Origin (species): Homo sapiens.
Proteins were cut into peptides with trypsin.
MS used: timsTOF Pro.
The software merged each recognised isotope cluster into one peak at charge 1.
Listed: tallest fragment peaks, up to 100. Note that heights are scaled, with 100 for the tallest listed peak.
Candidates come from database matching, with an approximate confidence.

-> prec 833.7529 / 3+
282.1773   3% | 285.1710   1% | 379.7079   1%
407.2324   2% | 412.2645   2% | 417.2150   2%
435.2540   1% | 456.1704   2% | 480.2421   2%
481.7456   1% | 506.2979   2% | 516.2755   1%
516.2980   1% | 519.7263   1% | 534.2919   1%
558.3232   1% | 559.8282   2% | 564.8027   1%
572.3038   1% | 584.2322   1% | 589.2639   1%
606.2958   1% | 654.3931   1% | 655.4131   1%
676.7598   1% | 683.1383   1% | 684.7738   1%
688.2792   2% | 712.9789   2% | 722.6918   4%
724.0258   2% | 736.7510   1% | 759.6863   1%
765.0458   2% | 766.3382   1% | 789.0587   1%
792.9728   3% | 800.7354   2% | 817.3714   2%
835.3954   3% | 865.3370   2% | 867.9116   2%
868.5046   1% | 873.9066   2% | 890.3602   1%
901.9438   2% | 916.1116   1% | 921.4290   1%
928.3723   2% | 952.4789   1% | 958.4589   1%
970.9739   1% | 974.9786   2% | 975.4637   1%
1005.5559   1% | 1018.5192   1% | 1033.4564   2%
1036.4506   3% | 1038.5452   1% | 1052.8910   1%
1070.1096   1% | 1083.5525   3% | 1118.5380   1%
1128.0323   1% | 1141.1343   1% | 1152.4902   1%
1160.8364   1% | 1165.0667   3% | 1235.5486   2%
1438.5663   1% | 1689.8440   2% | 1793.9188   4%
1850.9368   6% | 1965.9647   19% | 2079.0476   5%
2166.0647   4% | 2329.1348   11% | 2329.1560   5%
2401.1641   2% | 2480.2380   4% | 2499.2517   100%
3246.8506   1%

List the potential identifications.
VAYSLN(deam)GHEFDFIHDVNKKHK
Match confidence: 98%

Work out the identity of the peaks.
y(3)	412.2645
y(5)	654.3931
y(7)	868.5046
y(8)	1005.5559
y(9)(2+)	559.8282
y(14)	1793.9188
y(15)	1850.9368
y(16)	1965.9647
y(17)	2079.0476
y(18)	2166.0647
y(18)(2+)	1083.5525
y(19)	2329.1348
y(19)(2+)	1165.0667
y(20)(3+)	800.7354
b(5)	534.2919
b(15)(2+)	873.9066
y(16)-NH3(2+)	974.9786
b(5)-H2O	516.2755
a(5)	506.2979
precursor	2499.2517